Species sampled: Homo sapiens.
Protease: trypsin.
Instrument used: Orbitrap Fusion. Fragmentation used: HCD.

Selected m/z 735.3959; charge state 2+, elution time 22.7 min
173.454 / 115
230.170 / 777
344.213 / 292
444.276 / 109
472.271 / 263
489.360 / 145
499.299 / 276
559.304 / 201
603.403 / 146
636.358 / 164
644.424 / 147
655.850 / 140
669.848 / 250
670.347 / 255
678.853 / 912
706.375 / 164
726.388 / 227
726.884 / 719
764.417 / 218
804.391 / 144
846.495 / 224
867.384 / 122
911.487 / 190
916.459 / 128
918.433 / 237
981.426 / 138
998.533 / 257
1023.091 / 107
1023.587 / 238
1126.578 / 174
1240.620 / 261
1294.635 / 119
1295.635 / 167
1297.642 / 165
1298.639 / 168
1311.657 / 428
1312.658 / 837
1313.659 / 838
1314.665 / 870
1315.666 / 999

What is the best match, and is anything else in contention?
- (tmt)-NQSFC(cam)N(deam)K(tmt)I 98%

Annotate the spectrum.
230.170 [tag ion], 344.213 [b(1)], 444.276 [a(2)], 472.271 [b(2)], 489.360 [y(2)], 559.304 [b(3)], 669.848 [b(7)²⁺], 670.347 [b(7)²⁺ isotope], 706.375 [b(4)], 726.388 [parent-H2O²⁺], 726.884 [parent-NH3²⁺], 764.417 [y(4)], 911.487 [y(5)], 981.426 [b(6)], 1126.578 [y(7)]

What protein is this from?
Acrosomal protein SP-10 (ACRV1, P26436), residues 258 to 265.

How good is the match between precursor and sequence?
The mass error is +1.5 ppm, as the calculated m/z is 735.3948.